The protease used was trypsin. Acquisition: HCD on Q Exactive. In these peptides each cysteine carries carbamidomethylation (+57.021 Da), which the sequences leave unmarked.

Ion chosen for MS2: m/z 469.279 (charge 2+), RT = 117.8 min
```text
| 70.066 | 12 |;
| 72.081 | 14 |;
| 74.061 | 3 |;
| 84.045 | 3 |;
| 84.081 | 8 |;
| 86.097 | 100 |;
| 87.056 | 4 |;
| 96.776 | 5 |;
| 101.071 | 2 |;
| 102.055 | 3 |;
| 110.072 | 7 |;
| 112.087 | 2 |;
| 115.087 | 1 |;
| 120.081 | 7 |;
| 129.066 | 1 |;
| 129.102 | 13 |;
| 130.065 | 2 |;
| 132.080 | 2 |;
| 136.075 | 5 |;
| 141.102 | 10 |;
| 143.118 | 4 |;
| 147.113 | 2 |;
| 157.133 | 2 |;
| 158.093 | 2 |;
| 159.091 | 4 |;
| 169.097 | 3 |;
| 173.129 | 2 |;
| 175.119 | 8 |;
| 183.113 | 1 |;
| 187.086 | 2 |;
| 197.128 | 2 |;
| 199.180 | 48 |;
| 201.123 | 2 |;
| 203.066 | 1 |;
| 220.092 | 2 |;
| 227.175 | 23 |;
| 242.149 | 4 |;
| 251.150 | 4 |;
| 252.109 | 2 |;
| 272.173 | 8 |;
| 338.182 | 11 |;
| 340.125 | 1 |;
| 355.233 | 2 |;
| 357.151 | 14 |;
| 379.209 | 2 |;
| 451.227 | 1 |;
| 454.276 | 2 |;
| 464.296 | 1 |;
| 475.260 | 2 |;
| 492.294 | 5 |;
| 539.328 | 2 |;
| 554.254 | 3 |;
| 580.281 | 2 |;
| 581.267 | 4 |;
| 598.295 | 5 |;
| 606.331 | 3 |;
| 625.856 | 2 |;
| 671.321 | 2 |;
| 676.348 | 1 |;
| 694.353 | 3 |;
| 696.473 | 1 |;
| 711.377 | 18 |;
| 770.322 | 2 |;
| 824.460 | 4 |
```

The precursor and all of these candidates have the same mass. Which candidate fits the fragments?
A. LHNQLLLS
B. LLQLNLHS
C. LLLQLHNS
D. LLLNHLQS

The answer is C. The b and y ion matches total 3 for A, 4 for B, 6 for C and 4 for D.

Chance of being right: 98%
Ions assigned:
86.10 imm(L/I)
199.18 a2
227.18 b2
711.38 y6
357.15 y3
110.07 imm(H)
492.29 int LQLH
598.30 y5
251.15 int LH
581.27 y5-NH3
824.46 y7
242.15 int LQ
87.06 imm(N)
84.05 imm(Q-NH3)
694.35 y6-NH3
252.11 int HN
101.07 imm(Q)
580.28 y5-H2O
379.21 int QLH
355.23 int LLQ
220.09 y2
203.07 y2-NH3
340.13 y3-NH3